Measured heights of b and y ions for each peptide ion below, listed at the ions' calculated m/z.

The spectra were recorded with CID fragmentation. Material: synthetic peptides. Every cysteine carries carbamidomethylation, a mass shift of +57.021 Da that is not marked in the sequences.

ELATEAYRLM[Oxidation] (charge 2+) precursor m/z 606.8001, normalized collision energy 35
243.134[9] "b2"
279.137[29] "y2"
314.171[9] "b3"
415.219[6] "b4"
435.238[69] "y3"
450.218[20] "y7++"
467.735[3] "b8++"
485.737[23] "y8++"
524.277[11] "b9++"
542.279[14] "y9++"
544.261[20] "b5"
598.302[100] "y4"
615.298[6] "b6"
669.339[86] "y5"
778.362[63] "b7"
798.381[46] "y6"
899.429[31] "y7"
934.463[37] "b8"
970.466[26] "y8"
1047.547[20] "b9"

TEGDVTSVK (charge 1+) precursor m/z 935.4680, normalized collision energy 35
288.119[5] "b3"
333.213[27] "y3"
403.146[15] "b4"
434.261[74] "y4"
502.214[26] "b5"
533.329[71] "y5"
603.262[4] "b6"
648.356[8] "y6"
690.294[20] "b7"
705.378[100] "y7"
789.362[26] "b8"
834.420[7] "y8"

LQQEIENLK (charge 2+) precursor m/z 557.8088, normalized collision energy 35
242.150[31] "b2"
260.197[2] "y2"
370.208[7] "b3"
374.240[7] "y3"
437.237[4] "y7++"
499.251[7] "b4"
501.267[9] "y8++"
503.282[16] "y4"
612.335[6] "b5"
616.366[12] "y5"
741.378[4] "b6"
745.409[21] "y6"
855.421[4] "b7"
873.468[100] "y7"
968.505[4] "b8"

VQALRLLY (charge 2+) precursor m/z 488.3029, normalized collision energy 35
182.081[19] "y1"
228.134[34] "b2"
295.165[10] "y2"
299.171[11] "b3"
339.221[2] "y5++"
341.224[8] "b6++"
374.739[15] "y6++"
397.766[44] "b7++"
408.249[2] "y3"
412.255[3] "b4"
438.769[10] "y7++"
564.350[7] "y4"
568.357[6] "b5"
677.434[16] "y5"
681.441[18] "b6"
748.472[100] "y6"
794.525[38] "b7"
876.530[2] "y7"

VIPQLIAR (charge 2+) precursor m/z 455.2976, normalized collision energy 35
213.160[8] "b2"
349.221[100] "y6++"
438.271[3] "b4"
697.436[27] "y6"